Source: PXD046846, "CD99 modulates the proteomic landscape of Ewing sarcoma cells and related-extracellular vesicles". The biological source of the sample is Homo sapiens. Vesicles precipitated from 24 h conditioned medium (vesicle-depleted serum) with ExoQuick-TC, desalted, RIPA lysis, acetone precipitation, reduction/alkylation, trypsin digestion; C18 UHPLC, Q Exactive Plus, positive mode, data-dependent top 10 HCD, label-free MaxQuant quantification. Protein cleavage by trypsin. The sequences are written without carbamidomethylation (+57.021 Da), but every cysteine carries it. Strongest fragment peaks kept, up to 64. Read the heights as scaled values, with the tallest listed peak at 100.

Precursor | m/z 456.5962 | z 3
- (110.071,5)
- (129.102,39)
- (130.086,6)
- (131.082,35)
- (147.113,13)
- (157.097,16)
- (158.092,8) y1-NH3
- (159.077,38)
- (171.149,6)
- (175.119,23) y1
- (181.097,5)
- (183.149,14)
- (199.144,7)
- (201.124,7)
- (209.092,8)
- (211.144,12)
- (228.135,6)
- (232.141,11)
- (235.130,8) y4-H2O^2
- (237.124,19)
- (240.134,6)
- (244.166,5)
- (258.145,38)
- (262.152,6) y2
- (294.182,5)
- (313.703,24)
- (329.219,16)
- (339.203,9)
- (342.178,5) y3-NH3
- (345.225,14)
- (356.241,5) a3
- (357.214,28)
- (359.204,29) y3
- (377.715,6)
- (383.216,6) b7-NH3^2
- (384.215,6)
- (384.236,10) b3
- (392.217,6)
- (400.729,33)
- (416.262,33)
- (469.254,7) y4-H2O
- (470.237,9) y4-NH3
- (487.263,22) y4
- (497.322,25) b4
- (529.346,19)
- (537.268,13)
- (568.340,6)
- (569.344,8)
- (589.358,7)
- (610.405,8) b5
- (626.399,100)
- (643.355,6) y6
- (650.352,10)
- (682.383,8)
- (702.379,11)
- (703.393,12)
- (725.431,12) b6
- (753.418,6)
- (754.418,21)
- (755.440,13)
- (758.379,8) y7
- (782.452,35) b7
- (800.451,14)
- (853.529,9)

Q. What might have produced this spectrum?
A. RQVLLN[+0.9840]GVQPSR [confident]

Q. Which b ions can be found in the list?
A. b3, b4, b5, b6 and b7.